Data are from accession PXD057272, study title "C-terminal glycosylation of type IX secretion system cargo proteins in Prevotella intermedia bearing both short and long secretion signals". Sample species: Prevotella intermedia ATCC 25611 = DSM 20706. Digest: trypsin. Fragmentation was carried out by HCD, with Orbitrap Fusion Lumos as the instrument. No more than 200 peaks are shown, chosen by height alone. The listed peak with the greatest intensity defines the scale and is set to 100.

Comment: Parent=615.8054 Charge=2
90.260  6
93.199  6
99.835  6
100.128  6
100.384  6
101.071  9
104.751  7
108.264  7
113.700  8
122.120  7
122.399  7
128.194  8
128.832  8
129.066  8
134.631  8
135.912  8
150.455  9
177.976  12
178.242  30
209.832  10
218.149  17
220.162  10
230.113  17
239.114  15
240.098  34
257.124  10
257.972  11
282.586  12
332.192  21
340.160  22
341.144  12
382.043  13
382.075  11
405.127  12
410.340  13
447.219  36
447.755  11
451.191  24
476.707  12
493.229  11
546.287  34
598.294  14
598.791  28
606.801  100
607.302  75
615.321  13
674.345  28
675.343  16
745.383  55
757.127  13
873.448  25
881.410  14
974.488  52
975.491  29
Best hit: QQTQAQVDNAK
Confidence: 99%
PTMs: none
Elemental formula: C49H83N17O20
Share of listed intensity explained: 62%
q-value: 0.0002
Observed mass: 1229.596 Da
Order not shown by the fragments: A10-K11
Matched peaks: 218.149 -> y2 | 332.192 -> y3 | 447.219 -> y4 | 546.287 -> y5 | 674.345 -> y6 | 745.383 -> y7 | 873.448 -> y8 | 974.488 -> y9 | 257.124 -> b2 | 239.114 -> b2-H2O | 240.098 -> b2-NH3 | 340.160 -> b3-H2O | 341.144 -> b3-NH3 | 881.410 -> b8-H2O | 101.071 -> a1 | 606.801 -> p-H2O++ | 230.113 -> int QT | 607.302 -> p-H2O++ iso1 | 675.343 -> y6 iso1 | 975.491 -> y9 iso1